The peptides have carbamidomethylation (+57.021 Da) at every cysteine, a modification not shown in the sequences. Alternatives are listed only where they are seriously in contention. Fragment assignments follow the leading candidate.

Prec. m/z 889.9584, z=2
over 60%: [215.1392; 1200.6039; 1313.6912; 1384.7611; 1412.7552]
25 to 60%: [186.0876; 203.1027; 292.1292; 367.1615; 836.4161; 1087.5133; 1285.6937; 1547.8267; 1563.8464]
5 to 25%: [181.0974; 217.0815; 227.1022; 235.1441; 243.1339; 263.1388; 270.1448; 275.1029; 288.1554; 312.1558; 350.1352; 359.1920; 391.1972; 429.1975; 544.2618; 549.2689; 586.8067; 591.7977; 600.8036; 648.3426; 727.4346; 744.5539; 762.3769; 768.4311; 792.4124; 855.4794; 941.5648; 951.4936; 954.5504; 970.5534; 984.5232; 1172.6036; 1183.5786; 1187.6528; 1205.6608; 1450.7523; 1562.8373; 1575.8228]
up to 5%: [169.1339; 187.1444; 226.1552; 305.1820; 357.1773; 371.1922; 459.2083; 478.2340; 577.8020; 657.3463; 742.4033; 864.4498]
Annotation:
  367.1615 y3
  1562.8373 y14
  217.0815 b2
  459.2083 b4
  762.3769 b6
  1087.5133 b10
  544.2618 b10++
  1200.6039 b11
  600.8036 b11++
  1313.6912 b12
  657.3463 b12++
  1412.7552 b13
  1575.8228 b14
  186.0876 y2-H2O
  350.1352 y3-NH3
  312.1558 b3-H2O
  1183.5786 b11-NH3
  591.7977 b11-H2O++
  648.3426 b12-H2O++
  1172.6036 a11
  1285.6937 a12
  1384.7611 a13
  1547.8267 a14
  391.1972 internal-VYQ
ID: DTIEFRGPNGLLVYQG
Confidence: near certain, 99%
PTMs: none | Calculated mass: 1777.8999 Da | Error: +1.3 ppm | Cleavages seen: 8 of 15 | Protein: NADH-cytochrome b5 reductase 3 (Cyb5r3, Q9DCN2) | Species: Mus musculus | Neutral mass: 1777.902 Da

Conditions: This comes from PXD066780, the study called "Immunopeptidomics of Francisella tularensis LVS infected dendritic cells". Undigested sample; no protease applied. The peptides were measured on Q Exactive.